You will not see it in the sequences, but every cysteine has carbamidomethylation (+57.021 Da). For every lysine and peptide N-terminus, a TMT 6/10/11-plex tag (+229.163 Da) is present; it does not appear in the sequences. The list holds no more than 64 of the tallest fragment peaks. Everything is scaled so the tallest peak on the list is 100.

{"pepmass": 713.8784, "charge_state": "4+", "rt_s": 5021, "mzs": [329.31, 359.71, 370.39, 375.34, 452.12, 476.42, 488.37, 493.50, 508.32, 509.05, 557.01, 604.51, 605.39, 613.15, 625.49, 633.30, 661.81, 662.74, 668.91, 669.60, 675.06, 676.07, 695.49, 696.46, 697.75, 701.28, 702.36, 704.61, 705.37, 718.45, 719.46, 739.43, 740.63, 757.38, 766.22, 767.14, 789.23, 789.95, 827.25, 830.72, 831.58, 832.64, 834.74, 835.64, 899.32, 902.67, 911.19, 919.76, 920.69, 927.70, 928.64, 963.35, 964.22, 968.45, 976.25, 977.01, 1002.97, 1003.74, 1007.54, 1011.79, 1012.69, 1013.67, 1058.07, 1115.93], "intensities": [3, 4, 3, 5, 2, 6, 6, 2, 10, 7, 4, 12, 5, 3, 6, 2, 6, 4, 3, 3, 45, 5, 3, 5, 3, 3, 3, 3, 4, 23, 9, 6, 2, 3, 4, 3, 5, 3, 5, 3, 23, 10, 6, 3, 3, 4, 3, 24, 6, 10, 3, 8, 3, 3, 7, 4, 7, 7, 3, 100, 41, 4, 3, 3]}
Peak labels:
- 375.34: y(3) +LSR
- 488.37: y(4) +L
- 625.49: y(5) +H
- 739.43: y(6) +N
- 902.67: y(7) +Y
- 508.32: y(8)++ +L
- 927.70: y(16)++
- 963.35: y(17)++ +A
- 1011.79: y(18)++ +P
- 675.06: y(18)+++
- 329.31: b(1) +V
- 476.42: b(2) +F
- 604.51: b(3) +Q
- 831.58: b(5) +NL
- 919.76: b(15)++
- 976.25: b(16)++ +L
- 718.45: b(4) or b(11)++
- 605.39: b(3) 13C
- 740.63: y(6) 13C
- 832.64: b(5) 13C
First choice: VFQNLPAGEHLSAEDLYNHLLSR
Confidence: 99%
Could also be: none found
PTMs: only the fixed ones; Calculated monoisotopic mass: 2851.4820 Da; Precursor error: +0.9 ppm; Share of listed intensity explained: 60%; Bond coverage: 12 of 22; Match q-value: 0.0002; Source protein: Ferric uptake regulation protein (fur, Q55244); Organism: Synechococcus elongatus; Neutral mass: 2851.484 Da

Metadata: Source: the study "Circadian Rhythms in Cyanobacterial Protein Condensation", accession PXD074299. Material from Synechococcus elongatus PCC 7942 = FACHB-805 was analysed. Pellet and supernatant proteins chloroform-methanol extracted, trypsin digested, TMT labelled and fractionated; nano C18 Reprosil column, 180 min ACN gradient, Orbitrap Fusion Lumos DDA top20 HCD. Sample conditions: strain: PCC 7942; time: dawn; extract: soluble supernatant fraction. Peptides were generated by digestion with trypsin. Instrument used: Orbitrap Fusion Lumos. Fragmentation used: CID. MS2 resolution: low (0.5 m/z tolerance).